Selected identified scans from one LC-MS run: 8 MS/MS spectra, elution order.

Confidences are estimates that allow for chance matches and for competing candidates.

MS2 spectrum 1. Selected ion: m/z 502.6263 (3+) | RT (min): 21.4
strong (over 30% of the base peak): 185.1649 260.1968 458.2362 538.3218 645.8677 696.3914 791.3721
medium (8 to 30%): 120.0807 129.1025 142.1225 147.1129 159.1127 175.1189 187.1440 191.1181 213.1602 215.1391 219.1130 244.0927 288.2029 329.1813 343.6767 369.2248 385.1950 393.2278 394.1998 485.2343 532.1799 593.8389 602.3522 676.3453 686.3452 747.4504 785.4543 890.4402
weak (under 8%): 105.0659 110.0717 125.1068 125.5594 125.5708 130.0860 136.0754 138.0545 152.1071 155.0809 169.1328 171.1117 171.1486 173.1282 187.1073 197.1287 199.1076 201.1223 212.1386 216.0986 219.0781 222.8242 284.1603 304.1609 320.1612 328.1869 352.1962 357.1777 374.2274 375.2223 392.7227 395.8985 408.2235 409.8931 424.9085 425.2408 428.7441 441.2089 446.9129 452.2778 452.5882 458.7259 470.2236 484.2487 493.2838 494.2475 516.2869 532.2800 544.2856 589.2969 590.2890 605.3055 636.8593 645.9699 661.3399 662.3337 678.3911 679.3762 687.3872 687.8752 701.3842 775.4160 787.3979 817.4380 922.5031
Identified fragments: y_1 = 175.12, a_2 = 187.14, b_2-H2O = 197.13, b_2 = 215.14, b_3-H2O = 284.16, y_3-NH3 = 352.20, y_3 = 369.22, y_7++ = 374.23, y_8++ = 452.28, y_10++ = 538.32, y_11-NH3++ = 593.84, y_11++ = 602.35, y_12-H2O++ = 636.86, y_12++ = 645.87, y_13-H2O++ = 687.39, y_13-NH3++ = 687.88, y_13++ = 696.39, y_7 = 747.45
First choice: LTSQATRPPAIPPR selected as M+1 [0.99]
Modified residues: none | Theoretical neutral mass: 1503.8522 Da

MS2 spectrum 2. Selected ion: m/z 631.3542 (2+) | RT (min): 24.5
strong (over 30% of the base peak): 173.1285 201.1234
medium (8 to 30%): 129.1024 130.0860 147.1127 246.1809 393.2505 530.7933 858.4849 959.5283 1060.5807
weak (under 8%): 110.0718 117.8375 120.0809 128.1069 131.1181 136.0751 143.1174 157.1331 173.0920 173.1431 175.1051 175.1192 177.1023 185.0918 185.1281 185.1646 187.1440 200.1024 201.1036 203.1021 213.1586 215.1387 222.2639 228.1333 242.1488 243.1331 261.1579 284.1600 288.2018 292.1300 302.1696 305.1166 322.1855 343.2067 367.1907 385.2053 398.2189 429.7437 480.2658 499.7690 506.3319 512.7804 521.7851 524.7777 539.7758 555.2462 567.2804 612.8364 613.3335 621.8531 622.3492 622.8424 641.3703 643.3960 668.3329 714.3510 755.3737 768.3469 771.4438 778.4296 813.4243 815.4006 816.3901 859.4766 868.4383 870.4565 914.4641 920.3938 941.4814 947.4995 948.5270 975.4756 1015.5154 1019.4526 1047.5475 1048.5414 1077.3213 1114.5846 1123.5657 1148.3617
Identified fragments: imm(H) = 110.07, imm(F) = 120.08, y_1-H2O = 129.10, y_1-NH3 = 130.09, y_1 = 147.11, a_2 = 173.13, internal TT-H2O = 185.09, internal IT-CO = 187.14, b_2 = 201.12, internal TT = 203.10, internal IT = 215.14, y_2 = 246.18, internal LF = 261.16, b_3-H2O = 284.16, b_3 = 302.17, b_4-H2O = 385.21, y_3 = 393.25, internal HLF = 398.22, y_7++ = 429.74, y_8++ = 480.27, y_4 = 506.33, y_9-H2O++ = 521.79, y_9++ = 530.79, parent-H2O++ = 621.85, parent-NH3++ = 622.35, y_5 = 643.40, b_7 = 755.37, y_6 = 771.44, y_7 = 858.48, b_8 = 868.44, y_8 = 959.53, b_9 = 1015.52, y_9 = 1060.58, b_10 = 1114.58
First choice: SITTSQHLFVK selected as M+1 [0.99]
Modified residues: none | Theoretical neutral mass: 1259.6874 Da

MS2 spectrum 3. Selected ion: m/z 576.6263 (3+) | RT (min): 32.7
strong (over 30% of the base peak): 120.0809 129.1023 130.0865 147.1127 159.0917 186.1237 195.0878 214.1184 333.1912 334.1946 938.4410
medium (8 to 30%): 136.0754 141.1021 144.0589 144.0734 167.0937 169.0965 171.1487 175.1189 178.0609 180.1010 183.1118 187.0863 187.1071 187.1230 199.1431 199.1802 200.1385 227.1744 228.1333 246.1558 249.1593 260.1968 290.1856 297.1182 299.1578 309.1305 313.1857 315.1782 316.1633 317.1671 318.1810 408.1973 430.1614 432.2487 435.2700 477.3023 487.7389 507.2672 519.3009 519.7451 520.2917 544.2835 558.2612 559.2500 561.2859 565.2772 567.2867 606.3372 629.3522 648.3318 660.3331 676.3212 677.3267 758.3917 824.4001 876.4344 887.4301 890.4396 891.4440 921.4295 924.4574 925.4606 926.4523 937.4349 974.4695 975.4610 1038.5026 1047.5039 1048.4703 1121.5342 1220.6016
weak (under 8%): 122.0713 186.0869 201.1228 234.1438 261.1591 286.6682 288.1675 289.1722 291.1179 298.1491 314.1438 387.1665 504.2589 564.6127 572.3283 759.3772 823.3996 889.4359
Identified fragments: imm(F) = 120.08, a_2 = 167.09, y_1 = 175.12, b_2 = 195.09, y_4++ = 286.67, b_3-H2O = 291.12, b_3 = 309.13, internal NVV = 313.19, y_5++ = 315.18, b_4 = 408.20, y_3 = 435.27, y_8++ = 487.74, b_5 = 507.27, y_4 = 572.33, b_6 = 606.34, y_5 = 629.35, y_11++ = 660.33, y_6 = 758.39, b_8-NH3 = 823.40, b_8-NH3 isotope = 824.40, y_7 = 887.43, y_8 = 974.47, y_9 = 1121.53, y_10 = 1220.60
First choice: GHNVVVFSEEGHFLR selected as M+1 [0.99]
Modified residues: none | Theoretical neutral mass: 1725.8587 Da

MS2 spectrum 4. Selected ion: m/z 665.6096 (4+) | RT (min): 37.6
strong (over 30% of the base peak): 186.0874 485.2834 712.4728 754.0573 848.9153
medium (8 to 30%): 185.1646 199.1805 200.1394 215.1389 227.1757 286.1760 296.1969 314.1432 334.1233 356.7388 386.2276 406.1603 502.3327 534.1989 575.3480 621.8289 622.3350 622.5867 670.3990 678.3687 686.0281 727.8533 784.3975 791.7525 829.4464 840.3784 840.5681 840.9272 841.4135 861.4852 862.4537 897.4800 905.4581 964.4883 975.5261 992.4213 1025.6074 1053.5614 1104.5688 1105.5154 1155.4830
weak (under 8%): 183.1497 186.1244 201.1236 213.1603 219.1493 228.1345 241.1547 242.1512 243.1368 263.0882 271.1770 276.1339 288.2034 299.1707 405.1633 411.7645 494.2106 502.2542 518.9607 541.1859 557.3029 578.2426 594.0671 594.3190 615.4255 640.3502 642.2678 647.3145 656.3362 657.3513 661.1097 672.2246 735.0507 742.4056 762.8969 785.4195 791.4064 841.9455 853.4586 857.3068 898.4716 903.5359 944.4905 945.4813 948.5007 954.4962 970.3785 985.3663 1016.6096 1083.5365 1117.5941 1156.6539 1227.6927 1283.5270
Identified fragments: b_3 = 286.18, y_7++ = 386.23, y_4 = 485.28, y_14+++ = 518.96, y_10++ = 557.30, y_21++++ = 594.07, y_21++++ isotope = 594.32, y_11++ = 621.83, y_22++++ = 622.34, y_22++++ isotope = 622.59, y_6 = 670.40, y_12++ = 678.37, y_18+++ = 686.03, y_19+++ = 735.05, y_20+++ = 754.06, y_21+++ = 791.75, y_22+++ = 829.45, b_17++ = 944.49, y_17++ = 964.49
First choice: TALLGFKEDEAKLELNDTGKPVNR selected as M+1 [0.99]
Modified residues: none | Theoretical neutral mass: 2657.4024 Da

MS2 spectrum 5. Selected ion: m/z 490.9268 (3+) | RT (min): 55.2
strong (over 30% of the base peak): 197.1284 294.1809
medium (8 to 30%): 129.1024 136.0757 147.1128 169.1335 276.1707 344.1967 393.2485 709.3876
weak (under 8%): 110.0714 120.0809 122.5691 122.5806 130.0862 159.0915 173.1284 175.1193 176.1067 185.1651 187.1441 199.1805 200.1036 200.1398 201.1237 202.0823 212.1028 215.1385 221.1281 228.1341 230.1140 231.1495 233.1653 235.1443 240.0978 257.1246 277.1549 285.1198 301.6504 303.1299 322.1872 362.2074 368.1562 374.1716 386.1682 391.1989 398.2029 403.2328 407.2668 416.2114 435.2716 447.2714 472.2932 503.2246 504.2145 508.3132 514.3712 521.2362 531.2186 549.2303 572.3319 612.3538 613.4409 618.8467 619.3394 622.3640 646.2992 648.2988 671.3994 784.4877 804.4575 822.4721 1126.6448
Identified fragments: imm(F) = 120.08, y_1-H2O = 129.10, y_1-NH3 = 130.09, imm(Y) = 136.08, y_1 = 147.11, internal LS-CO = 173.13, internal TL-CO = 187.14, internal TL-H2O = 197.13, internal AQ = 200.10, internal LS = 201.12, internal SN = 202.08, internal TL = 215.14, a_3 = 230.11, b_3-H2O = 240.10, internal GAQ = 257.12, y_2-H2O = 276.17, y_2-NH3 = 277.15, internal SNT-H2O = 285.12, y_2 = 294.18, internal SNT = 303.13, internal TLF-H2O = 344.20, internal TLF = 362.21, b_4-H2O = 368.16, b_4 = 386.17, internal QYV = 391.20, y_3 = 407.27, internal LSNT = 416.21, y_4 = 508.31, a_5 = 521.24, b_5-H2O = 531.22, b_5 = 549.23, b_6 = 648.30, y_6 = 709.39, y_7-H2O = 804.46, y_7 = 822.47
First choice: EGAQYVLSNTLFK selected as M+1 [0.99]
Modified residues: none | Theoretical neutral mass: 1468.7562 Da

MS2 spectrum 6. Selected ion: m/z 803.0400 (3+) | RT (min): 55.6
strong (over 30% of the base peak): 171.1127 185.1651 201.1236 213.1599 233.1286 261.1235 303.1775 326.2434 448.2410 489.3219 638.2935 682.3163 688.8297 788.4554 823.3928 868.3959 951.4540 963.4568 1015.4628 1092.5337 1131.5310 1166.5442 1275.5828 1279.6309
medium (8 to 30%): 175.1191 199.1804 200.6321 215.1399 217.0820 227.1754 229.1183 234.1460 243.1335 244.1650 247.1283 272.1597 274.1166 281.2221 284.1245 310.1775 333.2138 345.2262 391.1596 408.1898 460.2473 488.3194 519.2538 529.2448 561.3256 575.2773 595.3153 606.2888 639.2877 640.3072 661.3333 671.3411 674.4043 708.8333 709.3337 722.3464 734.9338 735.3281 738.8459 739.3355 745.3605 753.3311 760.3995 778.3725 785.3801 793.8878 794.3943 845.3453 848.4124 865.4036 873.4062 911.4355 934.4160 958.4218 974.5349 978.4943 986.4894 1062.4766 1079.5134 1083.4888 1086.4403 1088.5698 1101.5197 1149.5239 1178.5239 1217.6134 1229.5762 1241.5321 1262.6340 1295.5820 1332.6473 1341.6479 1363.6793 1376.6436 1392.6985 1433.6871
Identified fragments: y_1 = 175.12, internal DPA = 284.12, y_2 = 303.18, internal PYF = 408.19, y_4 = 519.25, b_5 = 606.29, y_9++ = 638.29, y_5 = 682.32, b_6 = 735.33, b_7 = 848.41, y_6 = 868.40, y_7 = 1015.46, b_10 = 1131.53, y_8 = 1178.52, y_9 = 1275.58
First choice: GYKQEEIDPAPYFWYTDQR selected as M+1 [0.99]
Modified residues: none | Theoretical neutral mass: 2405.0964 Da

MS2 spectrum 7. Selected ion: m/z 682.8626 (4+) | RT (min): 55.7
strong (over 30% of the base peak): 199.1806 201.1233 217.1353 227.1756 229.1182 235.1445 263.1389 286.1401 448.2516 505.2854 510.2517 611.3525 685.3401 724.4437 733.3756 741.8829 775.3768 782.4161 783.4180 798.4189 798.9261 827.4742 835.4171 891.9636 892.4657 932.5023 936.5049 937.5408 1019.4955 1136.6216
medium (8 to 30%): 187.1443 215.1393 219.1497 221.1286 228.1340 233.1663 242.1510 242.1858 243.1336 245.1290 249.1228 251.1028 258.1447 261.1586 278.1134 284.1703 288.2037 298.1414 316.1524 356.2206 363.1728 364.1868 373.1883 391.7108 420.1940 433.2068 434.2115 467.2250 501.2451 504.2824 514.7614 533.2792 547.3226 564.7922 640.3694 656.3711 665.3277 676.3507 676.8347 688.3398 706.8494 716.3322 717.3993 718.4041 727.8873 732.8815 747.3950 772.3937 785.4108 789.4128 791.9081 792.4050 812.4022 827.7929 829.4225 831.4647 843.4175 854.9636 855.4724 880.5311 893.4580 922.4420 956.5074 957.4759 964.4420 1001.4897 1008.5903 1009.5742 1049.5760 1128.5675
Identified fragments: b_2 = 242.19, internal GSI = 258.14, y_2 = 284.17, y_9-H2O++ = 501.25, y_9++ = 510.25, b_9++ = 564.79, b_5 = 656.37, b_12-NH3++ = 676.83, b_12++ = 685.34, y_6 = 688.34, b_13-H2O++ = 732.88, b_13-NH3++ = 733.38, b_13++ = 741.88, b_21+++ = 772.39, y_7 = 775.38, b_14-H2O++ = 789.41, y_15-NH3++ = 791.91, y_15-NH3++ isotope = 792.41, b_14++ = 798.42, b_14++ isotope = 798.93, y_22+++ = 829.42, b_15++ = 854.96, b_15++ isotope = 855.47, y_8 = 922.44, y_9-H2O = 1001.49, y_9 = 1019.50, b_9 = 1128.57
First choice: IKEWVDKNDPGSIIIPFSGAFEHK selected as M+1 [0.99]
Modified residues: none | Theoretical neutral mass: 2726.4068 Da

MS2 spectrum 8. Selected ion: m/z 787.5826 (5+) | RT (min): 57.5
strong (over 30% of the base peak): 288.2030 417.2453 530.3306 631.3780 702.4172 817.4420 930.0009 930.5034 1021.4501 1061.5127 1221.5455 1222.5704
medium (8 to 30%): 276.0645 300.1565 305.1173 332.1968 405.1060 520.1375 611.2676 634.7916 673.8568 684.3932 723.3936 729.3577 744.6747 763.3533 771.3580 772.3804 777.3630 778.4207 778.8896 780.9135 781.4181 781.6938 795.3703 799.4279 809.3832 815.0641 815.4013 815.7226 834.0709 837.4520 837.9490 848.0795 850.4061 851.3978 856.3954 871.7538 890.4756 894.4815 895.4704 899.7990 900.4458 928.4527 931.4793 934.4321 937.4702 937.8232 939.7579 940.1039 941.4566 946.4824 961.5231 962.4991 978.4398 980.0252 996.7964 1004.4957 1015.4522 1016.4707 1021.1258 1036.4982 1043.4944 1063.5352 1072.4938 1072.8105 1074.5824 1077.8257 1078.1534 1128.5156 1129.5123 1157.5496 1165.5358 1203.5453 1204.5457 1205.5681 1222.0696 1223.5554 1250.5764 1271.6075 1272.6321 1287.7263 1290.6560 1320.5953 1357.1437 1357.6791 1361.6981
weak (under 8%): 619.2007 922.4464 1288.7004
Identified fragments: y_2 = 288.20, b_3 = 300.16, internal C[Carbamidomethyl]DE = 405.11, y_3 = 417.25, internal C[Carbamidomethyl]DED = 520.14, y_4 = 530.33, y_10++ = 611.27, y_5 = 631.38, b_11++ = 634.79, y_6 = 702.42, b_14++ = 763.35, y_7-H2O = 799.43, y_7 = 817.44, b_22+++ = 834.07, b_8 = 850.41, b_23+++ = 871.75, y_8 = 946.48, y_9-H2O = 1043.49, y_9 = 1061.51, b_28+++ = 1077.83, b_28+++ isotope = 1078.15, y_10-H2O = 1203.55, y_10-H2O isotope = 1204.55, y_10 = 1221.55, y_11 = 1320.60
First choice: AVEEGINHMWTVSAFQQHPHTVIVC[Carbamidomethyl]DEDATLELR selected as M+1 [0.85]
Modified residues: carbamidomethylation on C25 | Theoretical neutral mass: 3931.8622 Da

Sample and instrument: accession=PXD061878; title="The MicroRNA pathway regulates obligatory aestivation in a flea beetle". Material from Psylliodes chrysocephalus was analysed. Sample conditions: material: whole body, adult females (pool of 4). Proteolytic enzyme: trypsin. Setup: Q Exactive, HCD.